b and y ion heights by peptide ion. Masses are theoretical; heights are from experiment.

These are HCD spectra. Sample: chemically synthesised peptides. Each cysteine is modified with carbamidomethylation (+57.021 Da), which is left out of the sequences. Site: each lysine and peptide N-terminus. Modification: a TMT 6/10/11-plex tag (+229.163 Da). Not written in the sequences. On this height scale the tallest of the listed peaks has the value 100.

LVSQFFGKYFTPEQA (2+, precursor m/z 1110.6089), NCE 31
218.114	7	y2
343.254	24	b1
442.323	17	b2
444.209	29	y4
529.355	10	b3
545.257	7	y5
657.413	15	b4
683.418	7	b8++
764.950	17	b9++
804.482	9	b5
838.484	36	b10++
889.008	100	b11++
951.550	6	b6
1002.056	30	b13++
1066.085	30	b14++
1269.668	7	y9
1416.736	4	y10
1528.893	5	b9
1563.804	3	y11
1675.961	4	b10
1777.009	8	b11

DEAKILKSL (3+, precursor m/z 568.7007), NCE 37
345.197	81	b1
451.771	58	b4++
474.240	49	b2
508.313	54	b5++
545.277	13	b3
564.855	62	b6++
576.392	58	y3
580.413	16	y6++
615.931	62	y7++
680.452	100	y8++
689.476	55	y4
802.560	32	y5
1015.619	9	b5

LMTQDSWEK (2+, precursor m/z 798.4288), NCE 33
343.254	77	b1
376.276	94	y1
474.295	48	b2
505.318	37	y2
575.342	25	b3
691.398	22	y3
703.401	19	b4
778.430	100	y4
818.428	92	b5
893.457	28	y5
905.460	21	b6
1021.515	17	y6
1091.539	10	b7
1122.563	31	y7
1220.582	19	b8
1253.603	33	y8

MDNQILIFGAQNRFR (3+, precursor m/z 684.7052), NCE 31
175.119	45	y1
239.648	3	y3++
296.669	3	y4++
322.187	14	y2
360.699	3	y5++
361.211	17	b1
396.217	6	y6++
424.728	11	y7++
476.238	39	b2
478.288	1	y3
498.262	18	y8++
554.804	13	y9++
590.281	14	b3
592.331	4	y4
611.346	11	y10++
667.888	6	y11++
718.339	100	b4
720.390	4	y5
731.917	6	y12++
788.939	44	y13++
791.427	3	y6
831.423	82	b5
846.452	13	y14++
848.449	13	y7
865.964	13	b13++
939.498	15	b14++
944.507	37	b6
995.517	14	y8
1057.591	11	b7
1108.601	6	y9
1204.660	9	b8
1221.685	3	y10

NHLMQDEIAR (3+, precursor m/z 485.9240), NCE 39
175.119	24	y1
241.140	23	b2++
246.156	5	y2
297.682	14	b3++
344.213	38	b1
359.240	12	y3
481.272	100	b2
484.745	4	b6++
488.283	22	y4
594.356	11	b3
603.310	18	y5
725.397	4	b4
731.368	24	y6
862.409	24	y7
975.493	2	y8

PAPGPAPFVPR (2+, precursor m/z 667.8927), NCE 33
175.119	13	y1
272.172	28	y2
327.223	4	b1
371.240	2	y3
398.260	100	b2
469.266	3	y9++
495.313	1	b3
552.334	9	b4
615.361	7	y5
649.387	1	b5
720.424	21	b6
783.451	4	y7
840.473	3	y8
937.525	42	y9
964.545	8	b8
1008.562	6	y10
1063.614	8	b9

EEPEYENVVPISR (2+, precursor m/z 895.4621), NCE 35
175.119	26	y1
262.151	9	y2
359.213	73	b1
472.288	66	y4
488.255	100	b2
571.356	13	y5
585.308	5	b3
670.425	9	y6
714.351	28	b4
784.468	22	y7
877.414	20	b5
913.510	9	y8
1006.457	20	b6
1076.573	21	y9
1120.500	30	b7
1219.568	28	b8
1302.669	83	y11
1318.636	27	b9
1431.711	17	y12

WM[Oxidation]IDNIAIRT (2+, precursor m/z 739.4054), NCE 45
120.066	2	y1
276.167	22	y2
389.251	31	y3
416.250	78	b1
458.267	4	y8++
460.288	15	y4
563.285	22	b2
573.372	9	y5
676.369	6	b3
679.876	3	b9++
687.415	100	y6
791.396	11	b4
802.442	8	y7
905.439	17	b5
915.526	10	y8
1202.644	3	b8

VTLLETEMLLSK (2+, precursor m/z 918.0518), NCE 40
329.239	87	b1
376.276	49	y1
430.286	100	b2
463.308	75	y2
543.370	85	b3
576.392	45	y3
656.454	53	b4
689.476	27	y4
785.497	55	b5
820.516	24	y5
886.545	24	b6
949.559	13	y6
1015.587	54	b7
1050.607	19	y7
1146.628	34	b8
1179.649	15	y8
1259.712	16	b9
1292.733	11	y9
1372.796	3	b10
1405.817	3	y10
1506.865	7	y11